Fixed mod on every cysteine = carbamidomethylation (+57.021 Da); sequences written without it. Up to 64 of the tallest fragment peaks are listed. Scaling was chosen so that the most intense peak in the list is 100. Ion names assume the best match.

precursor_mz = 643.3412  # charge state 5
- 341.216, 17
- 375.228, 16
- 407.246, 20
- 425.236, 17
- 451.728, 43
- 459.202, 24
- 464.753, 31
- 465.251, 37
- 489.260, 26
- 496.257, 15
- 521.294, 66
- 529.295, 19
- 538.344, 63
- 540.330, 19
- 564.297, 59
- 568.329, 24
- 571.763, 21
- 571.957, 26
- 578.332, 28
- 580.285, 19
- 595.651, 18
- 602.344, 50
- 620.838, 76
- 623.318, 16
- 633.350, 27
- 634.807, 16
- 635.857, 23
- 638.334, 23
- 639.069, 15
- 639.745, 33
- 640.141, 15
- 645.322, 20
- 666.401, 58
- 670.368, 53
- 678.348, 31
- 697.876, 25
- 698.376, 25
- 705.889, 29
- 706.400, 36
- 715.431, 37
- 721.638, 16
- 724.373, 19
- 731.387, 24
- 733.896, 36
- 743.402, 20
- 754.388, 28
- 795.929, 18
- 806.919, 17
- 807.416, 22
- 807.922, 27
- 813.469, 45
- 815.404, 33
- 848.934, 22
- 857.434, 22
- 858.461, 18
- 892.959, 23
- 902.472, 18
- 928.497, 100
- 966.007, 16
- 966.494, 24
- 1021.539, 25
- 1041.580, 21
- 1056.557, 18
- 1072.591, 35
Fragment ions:
mz,ion
538.34,y(4)+
666.40,y(5)+
813.47,y(6)+
928.50,y(7)+
464.75,y(7)++
1041.58,y(8)+
521.29,y(8)++
633.35,y(10)-H2O++
697.88,y(11)-NH3++
806.92,b(14)-NH3++
857.43,b(15)-NH3++
892.96,b(16)-NH3++
639.75,parent-H2O^5
698.38,y(11)-NH3++ M+1
807.42,b(14)-NH3++ M+1
807.92,b(14)-NH3++ M+2
Peptide call: QTTSDNKVEIRPLFTAQEIIDFQHLIR
Confidence: 0.60

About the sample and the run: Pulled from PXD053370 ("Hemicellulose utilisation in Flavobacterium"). In terms of species, the sample is from Flavobacterium sp. F52. The sample: strain: DSM2064 (UW101); material: whole cells; medium: minimal A medium with xyloglucan. The enzyme used for digestion was trypsin. Spectra from Orbitrap Fusion.